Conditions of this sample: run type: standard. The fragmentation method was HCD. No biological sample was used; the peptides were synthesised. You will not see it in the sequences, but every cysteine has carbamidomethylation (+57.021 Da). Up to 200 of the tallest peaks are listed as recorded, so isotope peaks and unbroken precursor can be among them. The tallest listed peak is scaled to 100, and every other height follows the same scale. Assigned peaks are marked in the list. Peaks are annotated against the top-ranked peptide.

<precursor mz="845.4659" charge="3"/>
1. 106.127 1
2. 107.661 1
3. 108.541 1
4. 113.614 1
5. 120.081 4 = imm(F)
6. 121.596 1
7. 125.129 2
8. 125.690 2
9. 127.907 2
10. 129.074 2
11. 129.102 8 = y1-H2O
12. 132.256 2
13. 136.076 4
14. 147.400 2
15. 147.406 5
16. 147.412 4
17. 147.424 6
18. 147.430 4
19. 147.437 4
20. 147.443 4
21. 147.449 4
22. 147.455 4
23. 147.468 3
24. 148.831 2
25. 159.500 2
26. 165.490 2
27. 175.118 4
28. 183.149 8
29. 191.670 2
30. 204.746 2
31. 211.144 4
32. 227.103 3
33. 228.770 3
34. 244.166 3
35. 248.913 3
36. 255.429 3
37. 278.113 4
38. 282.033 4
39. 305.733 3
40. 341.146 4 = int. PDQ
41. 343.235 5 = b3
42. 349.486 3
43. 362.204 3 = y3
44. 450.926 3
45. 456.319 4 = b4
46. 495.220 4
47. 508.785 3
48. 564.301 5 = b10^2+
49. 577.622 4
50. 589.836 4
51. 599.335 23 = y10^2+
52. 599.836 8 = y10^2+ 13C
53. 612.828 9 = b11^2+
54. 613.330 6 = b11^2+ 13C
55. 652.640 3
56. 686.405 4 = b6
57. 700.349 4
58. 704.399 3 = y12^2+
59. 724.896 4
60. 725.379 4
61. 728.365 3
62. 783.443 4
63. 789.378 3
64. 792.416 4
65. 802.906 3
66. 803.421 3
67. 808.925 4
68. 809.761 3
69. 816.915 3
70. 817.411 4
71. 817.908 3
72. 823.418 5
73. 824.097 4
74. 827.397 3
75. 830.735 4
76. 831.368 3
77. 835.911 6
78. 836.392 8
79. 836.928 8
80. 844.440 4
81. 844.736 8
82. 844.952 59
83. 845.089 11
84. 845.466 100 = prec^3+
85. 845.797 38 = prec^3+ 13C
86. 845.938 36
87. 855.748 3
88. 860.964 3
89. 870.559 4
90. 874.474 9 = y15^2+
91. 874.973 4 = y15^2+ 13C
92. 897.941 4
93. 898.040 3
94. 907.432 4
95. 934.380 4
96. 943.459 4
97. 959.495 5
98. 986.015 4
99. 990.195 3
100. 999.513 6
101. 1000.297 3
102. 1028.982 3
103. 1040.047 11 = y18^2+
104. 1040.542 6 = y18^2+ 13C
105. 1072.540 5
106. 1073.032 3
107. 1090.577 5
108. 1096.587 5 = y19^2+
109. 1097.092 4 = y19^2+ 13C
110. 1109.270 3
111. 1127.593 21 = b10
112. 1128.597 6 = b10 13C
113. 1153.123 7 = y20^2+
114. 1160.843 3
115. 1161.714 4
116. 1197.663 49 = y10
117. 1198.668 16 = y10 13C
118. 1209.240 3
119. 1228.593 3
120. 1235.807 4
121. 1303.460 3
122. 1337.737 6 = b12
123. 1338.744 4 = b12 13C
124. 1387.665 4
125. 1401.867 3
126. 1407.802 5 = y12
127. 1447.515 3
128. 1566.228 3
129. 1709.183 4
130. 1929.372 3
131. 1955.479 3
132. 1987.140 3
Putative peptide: TKLITETPDQPIPFLIDHLQSK
Assignment confidence: 90%
Mods: none
Chemical formula: C116H188N28O35
Calculated mass: 2533.3792 Da
Precursor error: -1.3 ppm
Explained intensity: 45%
Backbone bonds with an ion: 9 of 21